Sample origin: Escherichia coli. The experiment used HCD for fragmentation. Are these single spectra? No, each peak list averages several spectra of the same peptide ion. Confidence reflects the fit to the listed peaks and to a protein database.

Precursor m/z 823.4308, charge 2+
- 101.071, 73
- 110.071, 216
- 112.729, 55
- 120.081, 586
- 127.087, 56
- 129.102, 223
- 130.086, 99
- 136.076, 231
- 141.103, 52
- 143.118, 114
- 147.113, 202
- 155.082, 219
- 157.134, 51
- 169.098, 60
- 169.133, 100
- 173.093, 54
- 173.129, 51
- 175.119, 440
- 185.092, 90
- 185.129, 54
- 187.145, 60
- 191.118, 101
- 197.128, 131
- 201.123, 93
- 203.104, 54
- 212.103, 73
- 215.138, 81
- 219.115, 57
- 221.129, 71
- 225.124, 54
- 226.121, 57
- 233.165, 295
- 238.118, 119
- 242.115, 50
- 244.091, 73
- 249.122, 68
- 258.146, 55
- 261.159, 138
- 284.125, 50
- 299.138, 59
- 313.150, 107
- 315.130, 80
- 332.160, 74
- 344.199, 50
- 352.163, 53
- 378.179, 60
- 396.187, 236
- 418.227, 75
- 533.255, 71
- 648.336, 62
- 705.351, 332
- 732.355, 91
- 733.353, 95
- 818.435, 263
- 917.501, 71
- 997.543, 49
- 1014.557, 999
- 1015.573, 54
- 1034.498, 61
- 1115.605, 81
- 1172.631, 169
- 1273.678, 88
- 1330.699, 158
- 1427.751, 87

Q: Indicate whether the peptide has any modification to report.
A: None to report.

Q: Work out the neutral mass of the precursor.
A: From (m/z − 1.00728) × 2 we get 1644.847 Da.

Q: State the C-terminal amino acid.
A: Arginine, i.e. R.

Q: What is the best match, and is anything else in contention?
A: FAPGTGTPVIGGLTSDR
Chance of being right: 99%
Other contenders: -

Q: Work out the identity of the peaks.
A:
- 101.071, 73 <?>
- 110.071, 216 <?>
- 112.729, 55 <?>
- 120.081, 586 <imm(F)>
- 127.087, 56 <PG-CO internal>
- 129.102, 223 <?>
- 130.086, 99 <?>
- 136.076, 231 <?>
- 141.103, 52 <AP-CO internal>
- 143.118, 114 <?>
- 147.113, 202 <?>
- 155.082, 219 <PG internal>
- 157.134, 51 <?>
- 169.098, 60 <AP internal>
- 169.133, 100 <PV-CO internal>
- 173.093, 54 <?>
- 173.129, 51 <?>
- 175.119, 440 <y1>
- 185.092, 90 <?>
- 185.129, 54 <?>
- 187.145, 60 <LT-CO internal>
- 191.118, 101 <a2>
- 197.128, 131 <PV internal>
- 201.123, 93 <?>
- 203.104, 54 <?>
- 212.103, 73 <?>
- 215.138, 81 <LT internal>
- 219.115, 57 <b2>
- 221.129, 71 <?>
- 225.124, 54 <?>
- 226.121, 57 <APG internal>
- 233.165, 295 <?>
- 238.118, 119 <?>
- 242.115, 50 <?>
- 244.091, 73 <?>
- 249.122, 68 <?>
- 258.146, 55 <?>
- 261.159, 138 <?>
- 284.125, 50 <?>
- 299.138, 59 <?>
- 313.150, 107 <PGTG internal>
- 315.130, 80 <?>
- 332.160, 74 <?>
- 344.199, 50 <?>
- 352.163, 53 <?>
- 378.179, 60 <?>
- 396.187, 236 <?>
- 418.227, 75 <?>
- 533.255, 71 <?>
- 648.336, 62 <y6>
- 705.351, 332 <y7>
- 732.355, 91 <?>
- 733.353, 95 <?>
- 818.435, 263 <y8>
- 917.501, 71 <y9>
- 997.543, 49 <y10-NH3>
- 1014.557, 999 <y10>
- 1015.573, 54 <y10 isotope>
- 1034.498, 61 <?>
- 1115.605, 81 <y11>
- 1172.631, 169 <y12>
- 1273.678, 88 <y13>
- 1330.699, 158 <y14>
- 1427.751, 87 <y15>

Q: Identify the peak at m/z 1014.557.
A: The peak at m/z 1014.557 comes from y10, that is, the last 10 residues (PVIGGLTSDR), charge 1+.